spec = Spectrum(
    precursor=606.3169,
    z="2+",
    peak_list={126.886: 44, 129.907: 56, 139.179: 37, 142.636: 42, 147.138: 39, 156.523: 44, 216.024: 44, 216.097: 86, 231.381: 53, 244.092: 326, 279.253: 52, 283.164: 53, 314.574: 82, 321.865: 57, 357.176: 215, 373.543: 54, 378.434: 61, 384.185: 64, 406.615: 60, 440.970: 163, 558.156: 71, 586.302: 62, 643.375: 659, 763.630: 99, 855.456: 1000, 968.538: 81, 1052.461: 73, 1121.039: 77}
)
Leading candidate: NELPDPSAQLK
Probability: 0.90
Theoretical neutral mass: 1210.6194 Da; Mass error: -0.1 ppm; Bond coverage: 3 of 10; Observed mass: 1210.619 Da; Stretches of unproven order: N1-E2, P4-D5, P6-K11
Peak assignments:
  216.097 a2
  244.092 b2
  357.176 b3
  384.185 int PSAQ
  643.375 y6
  855.456 y8
  968.538 y9

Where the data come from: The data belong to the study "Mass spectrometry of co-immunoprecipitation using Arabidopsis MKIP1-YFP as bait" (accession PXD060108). The sample material stems from Arabidopsis thaliana. The sample: strain: Col-0; extract: anti-YFP co-immunoprecipitate. Proteins were subjected to digestion with trypsin. The peptides were measured on Q Exactive. The software merged each recognised isotope cluster into one peak at charge 1.